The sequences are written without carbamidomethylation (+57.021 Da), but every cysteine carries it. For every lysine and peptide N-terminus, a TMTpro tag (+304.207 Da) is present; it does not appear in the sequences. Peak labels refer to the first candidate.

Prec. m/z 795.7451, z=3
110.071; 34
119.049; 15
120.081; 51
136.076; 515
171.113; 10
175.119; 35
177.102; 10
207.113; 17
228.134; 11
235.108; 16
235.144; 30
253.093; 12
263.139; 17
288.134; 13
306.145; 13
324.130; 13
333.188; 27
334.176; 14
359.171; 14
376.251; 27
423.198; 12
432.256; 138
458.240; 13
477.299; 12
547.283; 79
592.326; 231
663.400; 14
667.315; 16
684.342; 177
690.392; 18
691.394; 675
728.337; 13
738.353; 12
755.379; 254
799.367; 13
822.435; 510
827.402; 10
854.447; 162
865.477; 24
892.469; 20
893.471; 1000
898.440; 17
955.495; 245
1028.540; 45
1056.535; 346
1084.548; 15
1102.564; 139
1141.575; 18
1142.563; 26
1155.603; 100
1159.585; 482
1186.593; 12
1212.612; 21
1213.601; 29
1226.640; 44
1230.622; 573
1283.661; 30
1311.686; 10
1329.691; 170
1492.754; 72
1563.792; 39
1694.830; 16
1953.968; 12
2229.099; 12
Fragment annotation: 175.119 y1+; 333.188 y3+; 432.256 y4+; 547.283 y5+; 684.342 y6+; 755.379 y7+; 854.447 y8+; 955.495 y9+; 1102.564 y10+; 1159.585 y11+; 1230.622 y12+; 1329.691 y13+; 1492.754 y14+; 1563.792 y15+; 1694.830 y16+; 376.251 b1+; 477.299 b2+; 592.326 b3+; 691.394 b4+; 822.435 b5+; 893.471 b6+; 1056.535 b7+; 1155.603 b8+; 1226.640 b9+; 1283.661 b10+; 1953.968 b16+; 667.315 y6-NH3+; 738.353 y7-NH3+; 1084.548 y10-H2O+; 1141.575 y11-H2O+; 1142.563 y11-NH3+; 1212.612 y12-H2O+; 1213.601 y12-NH3+; 1311.686 y13-H2O+; 663.400 a4+; 865.477 a6+; 1028.540 a7+; 171.113 int. VA; 207.113 int. AY-CO; 228.134 int. VAG; 235.108 int. AY; 235.144 int. YV-CO; 253.093 int. HD; 263.139 int. YV; 288.134 int. GFT-H2O; 306.145 int. GFT; 324.130 int. AHD; 334.176 int. AYV; 423.198 int. VAHD; 110.071 immonium H; 120.081 immonium F; 136.076 immonium Y
Sequence: ATDVMAYVAGFTVAHDVSAR
How sure: secure
Modifications: only the fixed ones
Elemental formula: C99[13C]7H166N26[15N]2O32S
Bonds covered: 18 of 19
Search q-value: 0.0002
From protein: Oxaloacetate tautomerase Fahd2a, mitochondrial (Fahd2a, B2RYW9)
Taxon: Rattus norvegicus
Neutral mass: 2384.213 Da

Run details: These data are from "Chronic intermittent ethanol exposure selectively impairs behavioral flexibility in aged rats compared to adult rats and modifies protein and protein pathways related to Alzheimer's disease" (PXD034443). The sample is from Rattus norvegicus. The sample: material: hippocampus; time: young adult (8 weeks old at start); tmt mix: ethanol gavage and water gavage rats; fraction: 13. The enzyme used for digestion was trypsin. Instrument of acquisition: Q Exactive HF.